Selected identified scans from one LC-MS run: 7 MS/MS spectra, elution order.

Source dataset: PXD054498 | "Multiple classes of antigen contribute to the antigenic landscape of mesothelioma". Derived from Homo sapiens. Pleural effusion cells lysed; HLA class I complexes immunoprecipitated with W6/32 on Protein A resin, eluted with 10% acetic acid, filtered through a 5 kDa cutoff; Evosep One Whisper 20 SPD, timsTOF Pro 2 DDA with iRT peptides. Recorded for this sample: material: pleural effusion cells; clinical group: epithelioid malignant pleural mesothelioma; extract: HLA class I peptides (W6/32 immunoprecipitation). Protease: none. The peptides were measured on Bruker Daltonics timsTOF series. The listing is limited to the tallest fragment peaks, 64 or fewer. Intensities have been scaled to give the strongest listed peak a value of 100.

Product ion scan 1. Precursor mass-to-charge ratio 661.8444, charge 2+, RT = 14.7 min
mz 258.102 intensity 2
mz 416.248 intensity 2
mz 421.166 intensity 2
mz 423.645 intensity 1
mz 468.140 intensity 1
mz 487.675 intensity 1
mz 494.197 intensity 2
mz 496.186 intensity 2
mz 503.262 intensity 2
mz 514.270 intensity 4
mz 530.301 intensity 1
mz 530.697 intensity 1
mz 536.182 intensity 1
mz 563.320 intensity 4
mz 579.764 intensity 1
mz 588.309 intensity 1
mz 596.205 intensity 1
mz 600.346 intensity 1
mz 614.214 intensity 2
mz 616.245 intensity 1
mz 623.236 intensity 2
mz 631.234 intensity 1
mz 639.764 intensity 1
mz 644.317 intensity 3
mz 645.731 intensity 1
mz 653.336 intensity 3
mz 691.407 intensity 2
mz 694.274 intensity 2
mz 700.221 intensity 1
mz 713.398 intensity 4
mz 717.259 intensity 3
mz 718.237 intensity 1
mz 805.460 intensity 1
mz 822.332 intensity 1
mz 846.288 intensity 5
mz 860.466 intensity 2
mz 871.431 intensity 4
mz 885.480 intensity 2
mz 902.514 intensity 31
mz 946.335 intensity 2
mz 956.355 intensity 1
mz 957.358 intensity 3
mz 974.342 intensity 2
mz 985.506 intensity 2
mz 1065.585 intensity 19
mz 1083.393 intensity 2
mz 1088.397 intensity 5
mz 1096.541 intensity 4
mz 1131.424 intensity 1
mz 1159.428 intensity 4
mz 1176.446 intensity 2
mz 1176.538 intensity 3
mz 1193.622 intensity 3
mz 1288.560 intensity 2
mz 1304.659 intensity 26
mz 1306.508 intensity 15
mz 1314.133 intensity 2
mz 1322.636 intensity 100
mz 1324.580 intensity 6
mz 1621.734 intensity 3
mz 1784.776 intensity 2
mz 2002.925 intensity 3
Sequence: EQYPNKFIQR [secure, 99%]
Error: -2.7 ppm | Measured neutral mass: 1321.674 Da | Residues whose order the peaks leave open: I8-R10
Annotated peaks:
258.102: b_2
416.248: y_3
421.166: b_3
563.320: y_4
600.346: PNKFI internal
653.336: prec-NH3 2+
691.407: y_5
805.460: y_6
885.480: y_7-NH3
902.514: y_7
1065.585: y_8
1193.622: y_9

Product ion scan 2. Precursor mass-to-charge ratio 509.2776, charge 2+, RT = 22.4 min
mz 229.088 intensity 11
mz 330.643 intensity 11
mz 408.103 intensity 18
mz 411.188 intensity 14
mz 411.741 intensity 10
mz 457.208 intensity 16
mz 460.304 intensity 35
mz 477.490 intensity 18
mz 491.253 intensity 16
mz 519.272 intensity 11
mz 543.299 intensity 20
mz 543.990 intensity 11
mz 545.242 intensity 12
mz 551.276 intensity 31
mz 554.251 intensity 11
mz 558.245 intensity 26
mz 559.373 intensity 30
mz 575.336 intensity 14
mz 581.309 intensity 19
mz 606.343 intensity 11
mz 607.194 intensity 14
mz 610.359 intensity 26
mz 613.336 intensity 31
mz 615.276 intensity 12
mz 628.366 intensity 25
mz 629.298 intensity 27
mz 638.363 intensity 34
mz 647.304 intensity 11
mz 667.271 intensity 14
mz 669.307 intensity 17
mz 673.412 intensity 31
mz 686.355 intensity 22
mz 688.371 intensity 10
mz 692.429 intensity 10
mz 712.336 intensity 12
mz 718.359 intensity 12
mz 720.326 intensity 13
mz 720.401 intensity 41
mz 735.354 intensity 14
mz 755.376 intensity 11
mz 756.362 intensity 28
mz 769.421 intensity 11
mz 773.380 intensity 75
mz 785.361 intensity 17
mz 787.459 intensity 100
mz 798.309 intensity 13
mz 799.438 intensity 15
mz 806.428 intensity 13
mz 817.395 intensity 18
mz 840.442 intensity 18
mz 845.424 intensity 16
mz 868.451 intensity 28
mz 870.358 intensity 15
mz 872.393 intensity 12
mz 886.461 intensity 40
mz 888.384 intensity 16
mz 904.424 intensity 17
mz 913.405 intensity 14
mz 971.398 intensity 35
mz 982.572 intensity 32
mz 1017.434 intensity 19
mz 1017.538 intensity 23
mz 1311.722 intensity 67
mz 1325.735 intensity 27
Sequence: TENNVKSLL [secure, 99%]
Error: -9.4 ppm | Measured neutral mass: 1016.541 Da | Residues whose order the peaks leave open: T1-E2
Annotated peaks:
460.304: y_4
558.245: b_5
559.373: y_5
669.307: b_6-NH3
673.412: y_6
686.355: b_6
755.376: b_7-H2O
756.362: b_7-NH3
769.421: y_7-H2O
773.380: b_7
787.459: y_7
868.451: b_8-H2O
886.461: b_8
1017.538: prec

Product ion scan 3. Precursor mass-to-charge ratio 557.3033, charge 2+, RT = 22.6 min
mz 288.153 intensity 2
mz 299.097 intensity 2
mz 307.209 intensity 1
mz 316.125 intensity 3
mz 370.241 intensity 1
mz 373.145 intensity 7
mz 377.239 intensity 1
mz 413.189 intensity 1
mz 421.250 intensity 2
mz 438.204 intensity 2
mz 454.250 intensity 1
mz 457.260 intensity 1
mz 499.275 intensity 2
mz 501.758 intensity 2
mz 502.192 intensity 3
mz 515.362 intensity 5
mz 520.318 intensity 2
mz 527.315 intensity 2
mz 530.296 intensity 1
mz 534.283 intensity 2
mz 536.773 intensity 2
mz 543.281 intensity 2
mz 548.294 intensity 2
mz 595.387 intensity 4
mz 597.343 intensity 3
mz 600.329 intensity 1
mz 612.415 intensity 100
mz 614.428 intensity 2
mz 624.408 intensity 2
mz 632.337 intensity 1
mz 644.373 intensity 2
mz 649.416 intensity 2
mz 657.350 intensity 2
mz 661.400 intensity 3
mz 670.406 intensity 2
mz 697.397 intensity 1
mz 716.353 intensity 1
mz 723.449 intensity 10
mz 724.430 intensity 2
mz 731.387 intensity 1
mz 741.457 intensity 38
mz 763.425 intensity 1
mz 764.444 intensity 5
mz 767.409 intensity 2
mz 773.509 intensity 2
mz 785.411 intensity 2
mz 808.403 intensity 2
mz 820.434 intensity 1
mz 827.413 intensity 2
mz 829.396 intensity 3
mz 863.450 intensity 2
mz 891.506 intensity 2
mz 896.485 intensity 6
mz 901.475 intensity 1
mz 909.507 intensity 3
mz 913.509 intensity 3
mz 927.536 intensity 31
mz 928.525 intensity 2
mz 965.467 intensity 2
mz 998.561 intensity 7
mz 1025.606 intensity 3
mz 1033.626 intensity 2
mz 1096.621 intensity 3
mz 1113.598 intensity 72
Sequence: DAWEPKVLR [secure, 99%]
Error: -5.2 ppm | Measured neutral mass: 1112.592 Da | Residues whose order the peaks leave open: K6-R9
Annotated peaks:
316.125: WE internal
370.241: y_3-NH3
373.145: b_3
502.192: b_4
515.362: y_4
548.294: prec-H2O 2+
595.387: y_5-NH3
612.415: y_5
723.449: y_6-H2O
724.430: y_6-NH3
741.457: y_6
808.403: b_7-H2O
927.536: y_7
928.525: y_7 isotope
998.561: y_8
1113.598: prec

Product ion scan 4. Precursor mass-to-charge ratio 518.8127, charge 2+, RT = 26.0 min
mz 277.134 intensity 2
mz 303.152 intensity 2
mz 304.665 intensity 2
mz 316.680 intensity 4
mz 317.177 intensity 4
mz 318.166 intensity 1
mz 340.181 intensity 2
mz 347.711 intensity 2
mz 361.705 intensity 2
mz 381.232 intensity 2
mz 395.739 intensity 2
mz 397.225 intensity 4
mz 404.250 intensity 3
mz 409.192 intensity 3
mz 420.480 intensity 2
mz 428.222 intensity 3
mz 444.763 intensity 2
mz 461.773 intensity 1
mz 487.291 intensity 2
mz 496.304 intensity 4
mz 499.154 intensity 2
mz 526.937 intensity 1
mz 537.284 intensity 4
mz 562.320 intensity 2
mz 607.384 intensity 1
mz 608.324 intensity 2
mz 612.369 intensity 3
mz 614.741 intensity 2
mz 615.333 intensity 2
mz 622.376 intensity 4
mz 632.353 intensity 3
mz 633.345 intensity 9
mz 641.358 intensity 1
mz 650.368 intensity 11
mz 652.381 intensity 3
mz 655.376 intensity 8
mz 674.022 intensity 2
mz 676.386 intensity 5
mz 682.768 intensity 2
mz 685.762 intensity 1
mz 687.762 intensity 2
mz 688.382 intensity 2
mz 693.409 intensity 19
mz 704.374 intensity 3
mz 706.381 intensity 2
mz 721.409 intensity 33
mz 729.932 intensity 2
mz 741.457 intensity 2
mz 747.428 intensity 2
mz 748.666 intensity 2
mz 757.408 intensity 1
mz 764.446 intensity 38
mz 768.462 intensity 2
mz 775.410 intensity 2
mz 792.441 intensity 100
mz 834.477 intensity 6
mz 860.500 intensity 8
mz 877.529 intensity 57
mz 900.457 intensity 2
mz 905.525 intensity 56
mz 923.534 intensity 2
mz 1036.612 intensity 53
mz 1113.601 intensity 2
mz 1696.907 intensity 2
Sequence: HRDKLAAIL [secure, 99%]
Error: -7.8 ppm | Measured neutral mass: 1035.611 Da | Residues whose order the peaks leave open: H1-D3
Annotated peaks:
316.680: b_5-H2O 2+
317.177: b_5-NH3 2+
409.192: b_3
537.284: b_4
622.376: a_5
632.353: b_5-H2O
633.345: b_5-NH3
650.368: b_5
693.409: a_6
704.374: b_6-NH3
721.409: b_6
764.446: a_7
775.410: b_7-NH3
792.441: b_7
877.529: a_8
905.525: b_8
1036.612: prec

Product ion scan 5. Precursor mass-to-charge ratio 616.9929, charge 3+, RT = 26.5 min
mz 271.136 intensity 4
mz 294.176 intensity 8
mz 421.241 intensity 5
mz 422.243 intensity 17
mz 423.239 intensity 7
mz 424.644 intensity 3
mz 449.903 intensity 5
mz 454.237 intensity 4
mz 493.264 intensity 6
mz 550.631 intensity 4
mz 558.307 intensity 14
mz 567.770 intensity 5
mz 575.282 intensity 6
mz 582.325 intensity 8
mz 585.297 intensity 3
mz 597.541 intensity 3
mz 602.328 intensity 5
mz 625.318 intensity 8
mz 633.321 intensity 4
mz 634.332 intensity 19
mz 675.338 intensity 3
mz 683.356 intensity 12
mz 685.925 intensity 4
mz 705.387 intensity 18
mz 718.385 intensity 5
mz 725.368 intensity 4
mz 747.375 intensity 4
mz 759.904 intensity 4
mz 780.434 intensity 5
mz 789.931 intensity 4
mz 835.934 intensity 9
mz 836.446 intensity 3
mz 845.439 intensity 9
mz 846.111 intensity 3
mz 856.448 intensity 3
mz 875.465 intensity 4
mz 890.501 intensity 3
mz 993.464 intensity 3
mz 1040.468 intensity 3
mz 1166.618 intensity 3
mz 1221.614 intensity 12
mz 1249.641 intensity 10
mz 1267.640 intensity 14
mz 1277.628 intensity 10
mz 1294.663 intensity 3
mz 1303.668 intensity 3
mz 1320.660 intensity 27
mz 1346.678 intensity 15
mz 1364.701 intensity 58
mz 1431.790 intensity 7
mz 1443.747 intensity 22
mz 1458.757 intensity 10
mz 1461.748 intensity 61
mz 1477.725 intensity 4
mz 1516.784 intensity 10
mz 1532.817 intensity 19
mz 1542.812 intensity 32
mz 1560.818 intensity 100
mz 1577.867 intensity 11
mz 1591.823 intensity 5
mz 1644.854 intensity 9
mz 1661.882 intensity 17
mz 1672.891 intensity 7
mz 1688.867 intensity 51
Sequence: VLAHHFGKEFTPPVQAA [secure, 99%]
Error: -6.1 ppm | Measured neutral mass: 1847.957 Da | Residues whose order the peaks leave open: L2-H4, G7-K8, E9-F10
Annotated peaks:
271.136: y_3-H2O
294.176: PPV internal
421.241: b_4
422.243: PPVQ internal
423.239: PPVQ internal isotope
558.307: b_5
575.282: b_10-NH3 2+
582.325: y_6
625.318: b_11-H2O 2+
634.332: b_11 2+
683.356: y_7
705.387: b_6
835.934: b_15-H2O 2+
836.446: b_15-NH3 2+
875.465: y_16 2+
890.501: b_8
1166.618: b_10
1249.641: b_11-H2O
1267.640: b_11
1346.678: b_12-H2O
1364.701: b_12
1443.747: b_13-H2O
1461.748: b_13
1532.817: a_14
1542.812: b_14-H2O
1560.818: b_14
1688.867: b_15

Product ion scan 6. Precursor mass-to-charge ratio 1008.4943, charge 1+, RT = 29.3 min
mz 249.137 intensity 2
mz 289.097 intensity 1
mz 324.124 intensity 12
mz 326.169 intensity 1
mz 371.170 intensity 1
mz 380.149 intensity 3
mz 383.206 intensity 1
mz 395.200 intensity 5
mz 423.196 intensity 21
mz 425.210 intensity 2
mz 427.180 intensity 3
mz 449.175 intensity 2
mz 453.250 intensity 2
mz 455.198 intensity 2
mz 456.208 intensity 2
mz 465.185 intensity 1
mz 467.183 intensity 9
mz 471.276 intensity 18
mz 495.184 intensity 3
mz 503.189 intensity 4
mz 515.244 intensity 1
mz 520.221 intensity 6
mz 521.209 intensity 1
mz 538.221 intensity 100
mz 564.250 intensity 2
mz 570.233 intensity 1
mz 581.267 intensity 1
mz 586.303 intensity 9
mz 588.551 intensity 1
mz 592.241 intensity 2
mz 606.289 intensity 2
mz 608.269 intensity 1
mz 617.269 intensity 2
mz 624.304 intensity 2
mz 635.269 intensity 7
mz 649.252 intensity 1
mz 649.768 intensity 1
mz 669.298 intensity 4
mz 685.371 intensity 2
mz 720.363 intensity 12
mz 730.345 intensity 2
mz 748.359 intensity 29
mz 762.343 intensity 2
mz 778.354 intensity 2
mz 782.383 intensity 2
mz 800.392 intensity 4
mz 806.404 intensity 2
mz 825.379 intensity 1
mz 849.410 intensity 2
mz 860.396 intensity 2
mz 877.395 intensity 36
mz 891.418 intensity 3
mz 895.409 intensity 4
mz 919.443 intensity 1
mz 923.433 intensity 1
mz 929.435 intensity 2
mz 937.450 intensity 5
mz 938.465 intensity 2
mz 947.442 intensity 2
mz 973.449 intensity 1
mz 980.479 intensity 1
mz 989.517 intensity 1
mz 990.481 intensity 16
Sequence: AHDVDPIEL [secure, 99%]
Error: -5.3 ppm | Measured neutral mass: 1007.487 Da | Residues whose order the peaks leave open: none
Annotated peaks:
324.124: b_3
326.169: DPI internal
395.200: a_4
423.196: b_4
427.180: DVDP internal
467.183: HDVD internal
471.276: y_4
538.221: b_5
586.303: y_5
617.269: b_6-H2O
635.269: b_6
685.371: y_6
720.363: a_7
730.345: b_7-H2O
748.359: b_7
782.383: y_7-H2O
800.392: y_7
849.410: a_8
877.395: b_8
919.443: y_8-H2O
937.450: y_8
938.465: y_8 isotope
990.481: prec-H2O

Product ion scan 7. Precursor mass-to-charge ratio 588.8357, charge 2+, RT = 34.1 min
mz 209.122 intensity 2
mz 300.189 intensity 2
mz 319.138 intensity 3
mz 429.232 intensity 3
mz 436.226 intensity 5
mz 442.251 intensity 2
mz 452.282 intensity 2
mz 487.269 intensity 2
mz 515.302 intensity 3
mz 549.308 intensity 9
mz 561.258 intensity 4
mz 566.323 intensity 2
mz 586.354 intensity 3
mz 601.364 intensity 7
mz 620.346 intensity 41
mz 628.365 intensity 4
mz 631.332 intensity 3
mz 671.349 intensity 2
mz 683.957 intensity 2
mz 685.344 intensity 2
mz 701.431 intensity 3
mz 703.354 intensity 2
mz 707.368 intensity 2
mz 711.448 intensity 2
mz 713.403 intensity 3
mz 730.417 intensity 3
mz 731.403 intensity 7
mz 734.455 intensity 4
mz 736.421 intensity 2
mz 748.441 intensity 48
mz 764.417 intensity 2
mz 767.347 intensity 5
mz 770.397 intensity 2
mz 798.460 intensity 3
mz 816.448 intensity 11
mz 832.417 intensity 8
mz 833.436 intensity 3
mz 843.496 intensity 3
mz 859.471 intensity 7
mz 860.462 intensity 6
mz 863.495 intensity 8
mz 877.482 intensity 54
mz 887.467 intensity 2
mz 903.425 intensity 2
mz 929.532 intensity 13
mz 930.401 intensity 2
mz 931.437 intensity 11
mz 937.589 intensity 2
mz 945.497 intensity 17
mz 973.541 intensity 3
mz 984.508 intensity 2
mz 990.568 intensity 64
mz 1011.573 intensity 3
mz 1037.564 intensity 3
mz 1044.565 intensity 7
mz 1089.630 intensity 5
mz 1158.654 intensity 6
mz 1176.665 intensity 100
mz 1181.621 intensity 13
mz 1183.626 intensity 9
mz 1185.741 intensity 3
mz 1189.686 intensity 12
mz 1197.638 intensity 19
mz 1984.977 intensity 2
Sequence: SVIEKALRNF [secure, 99%]
Error: -8.0 ppm | Measured neutral mass: 1175.657 Da | Residues whose order the peaks leave open: R8-F10
Annotated peaks:
300.189: b_3
429.232: b_4
436.226: y_3
487.269: y_8-NH3 2+
549.308: y_4
620.346: y_5
628.365: b_6
748.441: y_6
859.471: y_7-H2O
860.462: y_7-NH3
877.482: y_7
973.541: y_8-NH3
990.568: y_8
1089.630: y_9
1176.665: prec